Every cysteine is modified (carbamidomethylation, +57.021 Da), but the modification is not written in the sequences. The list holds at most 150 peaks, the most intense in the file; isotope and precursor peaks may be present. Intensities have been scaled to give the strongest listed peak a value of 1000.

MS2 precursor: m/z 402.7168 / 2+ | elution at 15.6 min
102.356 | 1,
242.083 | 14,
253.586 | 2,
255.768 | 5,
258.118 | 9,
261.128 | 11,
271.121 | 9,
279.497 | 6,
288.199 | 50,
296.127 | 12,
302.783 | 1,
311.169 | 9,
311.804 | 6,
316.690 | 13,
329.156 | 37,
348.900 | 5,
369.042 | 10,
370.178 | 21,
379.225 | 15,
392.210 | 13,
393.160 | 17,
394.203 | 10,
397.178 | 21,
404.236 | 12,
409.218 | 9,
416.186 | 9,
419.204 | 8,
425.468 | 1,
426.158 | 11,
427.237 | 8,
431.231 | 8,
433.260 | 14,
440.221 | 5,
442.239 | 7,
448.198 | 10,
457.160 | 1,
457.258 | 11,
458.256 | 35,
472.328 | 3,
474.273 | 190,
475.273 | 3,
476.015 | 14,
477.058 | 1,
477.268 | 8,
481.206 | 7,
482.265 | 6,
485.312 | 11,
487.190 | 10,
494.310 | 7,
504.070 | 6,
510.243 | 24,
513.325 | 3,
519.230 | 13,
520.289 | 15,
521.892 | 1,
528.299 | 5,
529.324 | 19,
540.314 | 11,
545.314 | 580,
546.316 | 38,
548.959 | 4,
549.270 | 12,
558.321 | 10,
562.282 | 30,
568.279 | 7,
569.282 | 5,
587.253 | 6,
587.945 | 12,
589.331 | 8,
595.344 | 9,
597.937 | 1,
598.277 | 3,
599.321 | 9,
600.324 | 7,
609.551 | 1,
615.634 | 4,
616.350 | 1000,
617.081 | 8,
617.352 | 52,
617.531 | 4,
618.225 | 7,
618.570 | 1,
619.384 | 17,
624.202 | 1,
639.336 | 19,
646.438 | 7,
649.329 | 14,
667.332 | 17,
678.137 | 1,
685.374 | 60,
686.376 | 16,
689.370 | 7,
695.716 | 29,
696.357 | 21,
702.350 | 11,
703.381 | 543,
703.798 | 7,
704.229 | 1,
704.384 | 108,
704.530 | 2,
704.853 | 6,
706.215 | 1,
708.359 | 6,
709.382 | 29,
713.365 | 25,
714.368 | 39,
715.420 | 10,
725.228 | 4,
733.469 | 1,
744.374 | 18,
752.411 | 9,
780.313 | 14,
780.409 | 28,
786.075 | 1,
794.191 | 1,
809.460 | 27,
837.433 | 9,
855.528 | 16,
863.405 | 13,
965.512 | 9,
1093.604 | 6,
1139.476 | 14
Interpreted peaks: 288.199 = y2 +LR, 474.273 = y3 +W, 545.314 = y4 +A, 616.350 = y5 +A, 703.381 = y6 +S, 599.321 = y5-NH3, 685.374 = y6-H2O, 394.203 = parent-NH3 2+, 329.156 = int AAW, 416.186 = int SAAW, 442.239 = int AAWL, 475.273 = y3 M+1, 546.316 = y4 M+1, 600.324 = y5-NH3 M+1, 617.352 = y5 M+1, 686.376 = y6-H2O M+1, 704.384 = y6 M+1
Peptide: TSAAWLR (confidence 0.99)
Mods: none; Precursor error: -12.3 ppm; Protein match: Uncharacterized protein (PDIGIT_LOCUS7240, A0A9W4UDH1); Residues: 64-70; Species: Periconia digitata; Precursor neutral mass: 803.419 Da; Order not shown by the fragments: L6-R7

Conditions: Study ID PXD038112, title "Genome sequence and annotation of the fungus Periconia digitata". Organism of origin: Periconia digitata. The sample: strain: Y3 (CNCM I-4278); material: mycelium. Peptides were produced with trypsin as the protease. The instrument used was timsTOF Pro.